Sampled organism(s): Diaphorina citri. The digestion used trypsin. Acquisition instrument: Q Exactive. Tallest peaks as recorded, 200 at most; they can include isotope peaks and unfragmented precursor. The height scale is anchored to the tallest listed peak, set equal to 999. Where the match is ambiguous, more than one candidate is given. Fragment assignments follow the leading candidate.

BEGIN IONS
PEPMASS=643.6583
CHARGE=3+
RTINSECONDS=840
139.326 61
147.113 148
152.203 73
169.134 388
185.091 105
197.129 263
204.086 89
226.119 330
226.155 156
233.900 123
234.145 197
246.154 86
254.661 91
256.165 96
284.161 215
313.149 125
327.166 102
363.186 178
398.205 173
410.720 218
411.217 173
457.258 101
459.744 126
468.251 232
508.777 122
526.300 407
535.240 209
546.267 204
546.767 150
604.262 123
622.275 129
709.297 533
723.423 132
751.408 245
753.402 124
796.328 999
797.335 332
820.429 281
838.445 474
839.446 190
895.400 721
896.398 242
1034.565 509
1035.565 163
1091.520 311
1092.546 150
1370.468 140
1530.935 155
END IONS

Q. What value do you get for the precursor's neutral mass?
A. Applying (m/z − 1.00728) × 3 yields 1927.953 Da.

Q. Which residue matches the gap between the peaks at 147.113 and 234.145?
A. Taking the difference yields 87.032, in agreement with serine (S), residue mass 87.032.

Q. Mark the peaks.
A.
m/z 147.11: y1
m/z 234.15: y2
m/z 363.19: y3
m/z 535.24: y5
m/z 622.28: y6
m/z 709.30: y7
m/z 796.33: y8
m/z 895.40: y9
m/z 1091.52: y11
m/z 546.27: y11++
m/z 226.16: b2
m/z 526.30: b5
m/z 751.41: b7
m/z 838.45: b8
m/z 468.25: b9++
m/z 1034.57: b10
m/z 604.26: y6-H2O
m/z 820.43: b8-H2O
m/z 410.72: b8-H2O++
m/z 459.74: b9-NH3++
m/z 508.78: b10-H2O++
m/z 169.13: PV-CO internal
m/z 185.09: SP internal
m/z 197.13: PV internal
m/z 226.12: PQ internal
m/z 284.16: SPV internal
m/z 313.15: PQS internal
m/z 327.17: PTQ internal
m/z 398.21: PTQA internal
m/z 546.77: y11++ 13C
m/z 797.34: y8 13C
m/z 839.45: b8 13C
m/z 896.40: y9 13C
m/z 1035.57: b10 13C

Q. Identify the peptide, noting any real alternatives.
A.
#1 KPTQAPQSPVVSSSGDESK - 99%

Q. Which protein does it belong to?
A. Cylicin-1-like (LOC103513565, A0A3Q0J229), residues 254 to 272.

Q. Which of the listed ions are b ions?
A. b2, b5, b7, b8, b9 and b10.

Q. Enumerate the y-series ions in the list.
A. y1, y2, y3, y5, y6, y7, y8, y9 and y11.

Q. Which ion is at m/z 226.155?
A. m/z 226.155 is assigned as b2, that is, the first 2 residues (KP), charge 1+.